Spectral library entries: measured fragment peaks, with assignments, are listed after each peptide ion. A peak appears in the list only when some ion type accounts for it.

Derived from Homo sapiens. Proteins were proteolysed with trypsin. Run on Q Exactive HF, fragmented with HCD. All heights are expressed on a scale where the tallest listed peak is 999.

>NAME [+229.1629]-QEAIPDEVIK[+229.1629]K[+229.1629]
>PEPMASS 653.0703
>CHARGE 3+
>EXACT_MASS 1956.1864
m/z  I  label
230.170  999  tag ion
558.309  666  b3
671.392  469  b4
487.271  433  b2
376.276  385  y1
643.908  244  y7^2
1286.808  241  y7
537.868  212  y5^2
358.227  198  b1
883.472  164  b6
342.129  151  int(PDE)
733.534  148  y2
330.233  118  a1
643.397  112  a4
530.313  110  a3
Reliability: confident

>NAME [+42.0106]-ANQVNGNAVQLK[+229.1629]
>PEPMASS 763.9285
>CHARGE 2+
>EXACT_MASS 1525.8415
m/z  I  label
230.170  999  tag ion
376.276  985  y1
243.109  809  int(GNA)
114.055  650  b1
228.098  632  b2
617.418  610  y3
489.360  594  y2
356.156  480  b3
716.487  360  y4
600.391  231  y3-NH3
787.523  187  y5
1072.631  174  y8
357.151  153  int(NGNA)
958.588  141  y7
339.130  127  b3-NH3
455.224  120  b4
Reliability: confident

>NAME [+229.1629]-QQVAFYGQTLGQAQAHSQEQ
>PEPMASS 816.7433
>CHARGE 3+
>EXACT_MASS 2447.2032
m/z  I  label
656.394  999  b4
803.463  859  b5
136.076  682  immonium Y
585.357  476  b3
120.081  384  immonium F
486.288  371  b2
110.072  267  immonium H
966.526  230  b6
775.468  161  a5
1023.548  159  b7
147.076  152  y1
258.108  151  y2-H2O
186.087  141  int(GQ)
358.227  130  b1
628.269  126  y5
230.170  126  tag ion
557.362  114  a3
209.103  104  int(AH)
225.098  104  int(HS)
938.533  82  a6
1151.607  63  b8
221.092  61  int(YG)
699.305  59  y6
610.258  57  y5-H2O
628.399  56  a4
482.199  54  int(HSQE)
Reliability: confident

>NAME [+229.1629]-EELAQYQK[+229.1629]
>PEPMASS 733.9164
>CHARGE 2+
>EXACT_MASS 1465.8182
m/z  I  label
230.170  999  tag ion
488.255  693  b2
800.435  405  b5
672.377  382  b4
601.340  371  b3
376.276  356  y1
359.212  303  b1
667.398  236  y3
331.217  210  a1
460.260  209  a2
866.493  187  y5
504.334  185  y2
573.345  133  a3
795.456  127  y4
963.498  125  b6
772.440  109  a5
979.577  79  y6
778.429  74  y4-NH3
1091.554  68  b7
644.383  67  a4
487.308  64  y2-NH3
935.503  61  a6
1108.624  54  y7
136.076  53  immonium Y
Reliability: confident

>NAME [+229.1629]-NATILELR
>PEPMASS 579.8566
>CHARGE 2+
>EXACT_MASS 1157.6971
m/z  I  label
288.203  999  y2
175.119  829  y1
516.298  708  b3
629.382  678  b4
230.170  519  tag ion
742.466  378  b5
158.092  303  y1-NH3
344.213  270  b1
871.508  261  b6
271.177  222  y2-NH3
415.250  215  b2
611.372  157  b4-H2O
601.387  154  a4
243.134  126  int(LE)
498.288  125  b3-H2O
215.139  108  int(TI)
112.087  101  immonium R-NH3
488.302  94  a3
815.498  93  y7
387.256  93  a2
316.218  69  a1
744.462  68  y6
643.413  57  y5
Reliability: confident

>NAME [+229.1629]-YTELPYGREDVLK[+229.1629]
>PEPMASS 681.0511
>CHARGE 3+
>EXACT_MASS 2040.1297
m/z  I  label
230.170  999  tag ion
623.324  783  b3
736.408  498  b4
376.276  392  y1
489.360  288  y2
588.428  288  y3
393.233  197  b1
727.361  194  b10^2
494.281  154  b2
595.329  143  a3
365.239  136  a1
709.914  123  y10^2
136.076  117  immonium Y
233.128  117  int(PY-CO)
703.455  102  y4
708.413  98  a4
653.371  93  y9^2
832.498  77  y5
1305.737  74  y9
231.097  62  int(TE)
824.958  57  y12^2
718.316  56  int(PYGRED)
466.286  52  a2
261.123  50  int(PY)
Reliability: confident